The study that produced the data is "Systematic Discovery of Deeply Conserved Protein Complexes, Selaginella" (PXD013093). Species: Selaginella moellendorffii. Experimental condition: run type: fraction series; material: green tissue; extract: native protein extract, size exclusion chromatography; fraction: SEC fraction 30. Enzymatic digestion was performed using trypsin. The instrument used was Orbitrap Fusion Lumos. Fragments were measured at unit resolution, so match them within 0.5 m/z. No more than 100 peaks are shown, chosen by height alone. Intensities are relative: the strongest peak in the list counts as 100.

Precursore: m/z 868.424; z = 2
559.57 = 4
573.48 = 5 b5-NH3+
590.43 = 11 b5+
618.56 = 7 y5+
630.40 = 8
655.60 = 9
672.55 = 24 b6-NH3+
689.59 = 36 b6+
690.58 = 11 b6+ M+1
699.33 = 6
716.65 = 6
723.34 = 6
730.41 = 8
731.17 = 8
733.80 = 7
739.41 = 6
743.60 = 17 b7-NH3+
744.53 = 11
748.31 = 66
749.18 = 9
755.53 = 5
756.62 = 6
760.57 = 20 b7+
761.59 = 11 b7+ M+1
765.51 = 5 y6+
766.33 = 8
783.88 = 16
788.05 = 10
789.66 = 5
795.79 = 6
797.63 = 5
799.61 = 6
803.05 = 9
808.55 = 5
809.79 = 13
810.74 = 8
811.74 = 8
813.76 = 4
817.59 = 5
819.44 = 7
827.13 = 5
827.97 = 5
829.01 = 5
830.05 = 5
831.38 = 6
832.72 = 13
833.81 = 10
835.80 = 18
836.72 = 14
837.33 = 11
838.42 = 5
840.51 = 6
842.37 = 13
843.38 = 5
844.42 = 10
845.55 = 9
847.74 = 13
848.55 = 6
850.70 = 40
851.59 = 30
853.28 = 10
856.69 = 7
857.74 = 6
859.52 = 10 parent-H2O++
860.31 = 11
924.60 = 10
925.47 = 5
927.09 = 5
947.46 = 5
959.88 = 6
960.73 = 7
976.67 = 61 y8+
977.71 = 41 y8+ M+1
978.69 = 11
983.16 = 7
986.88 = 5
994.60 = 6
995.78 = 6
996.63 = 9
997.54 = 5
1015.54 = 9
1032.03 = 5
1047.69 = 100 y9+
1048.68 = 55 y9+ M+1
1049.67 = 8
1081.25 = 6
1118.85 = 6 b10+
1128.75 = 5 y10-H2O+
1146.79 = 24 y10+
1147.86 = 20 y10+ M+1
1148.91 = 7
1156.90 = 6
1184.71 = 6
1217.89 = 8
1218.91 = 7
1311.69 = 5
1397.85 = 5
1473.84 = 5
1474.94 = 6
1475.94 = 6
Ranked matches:
1. IYNQAVAPNFEAERN (prob. 0.99)
Formula: C76H114N22O25; Theoretical neutral mass: 1734.8325 Da; Intensity explained: 40%; Cleavages seen: 5 of 14; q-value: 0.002; Measured neutral mass: 1734.833 Da; Order not fixed by the main ion series: I1-A5, P8-N9, E11-N15